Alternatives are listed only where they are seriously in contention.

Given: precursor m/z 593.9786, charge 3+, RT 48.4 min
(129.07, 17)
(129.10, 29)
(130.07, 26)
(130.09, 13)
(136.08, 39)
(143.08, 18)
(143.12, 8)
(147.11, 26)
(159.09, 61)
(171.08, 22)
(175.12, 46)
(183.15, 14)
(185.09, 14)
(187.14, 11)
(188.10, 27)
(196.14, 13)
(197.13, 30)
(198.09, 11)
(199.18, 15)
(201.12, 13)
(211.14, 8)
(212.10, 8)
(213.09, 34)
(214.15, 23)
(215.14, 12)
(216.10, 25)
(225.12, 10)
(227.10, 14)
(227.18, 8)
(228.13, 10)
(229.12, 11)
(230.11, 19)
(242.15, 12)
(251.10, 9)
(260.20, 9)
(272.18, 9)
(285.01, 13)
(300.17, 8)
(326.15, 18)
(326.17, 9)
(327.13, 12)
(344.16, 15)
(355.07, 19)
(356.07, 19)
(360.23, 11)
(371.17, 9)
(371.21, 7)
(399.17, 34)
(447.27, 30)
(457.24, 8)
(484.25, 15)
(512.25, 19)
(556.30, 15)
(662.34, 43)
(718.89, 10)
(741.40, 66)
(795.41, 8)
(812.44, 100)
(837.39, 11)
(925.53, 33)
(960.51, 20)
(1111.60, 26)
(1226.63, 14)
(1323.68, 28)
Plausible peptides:
#1 NTQLPDWLAFFSGKR	secure, 99%
Molecular formula: C83H122N22O22 | Mass error: +2.0 ppm | Share of listed intensity explained: 65% | Bond coverage: 11 of 14 | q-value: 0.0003 | Precursor neutral mass: 1778.914 Da
Annotated peaks: 175.12 y1 +R | 360.23 y3 +GK | 447.27 y4 +S | 741.40 y6 +FF | 371.21 y6++ | 812.44 y7 +A | 925.53 y8 +L | 1111.60 y9 +W | 556.30 y9++ | 1226.63 y10 +D | 1323.68 y11 +P | 662.34 y11++ | 718.89 y12++ +L | 216.10 b2 +NT | 344.16 b3 +Q | 457.24 b4 +L | 795.41 y7-NH3 | 198.09 b2-H2O | 326.15 b3-H2O | 327.13 b3-NH3 | 837.39 b7-H2O | 188.10 a2 | 183.15 internal LP-CO | 185.09 internal PD-CO | 211.14 internal LP | 212.10 internal TQ-H2O | 213.09 internal PD | 214.15 internal QL-CO | 230.11 internal TQ | 242.15 internal QL | 272.18 internal WL-CO | 300.17 internal WL | 326.17 internal LPD | 399.17 internal PDW | 512.25 internal LPDW | 159.09 immonium W

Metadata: Protein digestion was performed with trypsin. Mass spectrometer Q Exactive, fragmentation HCD.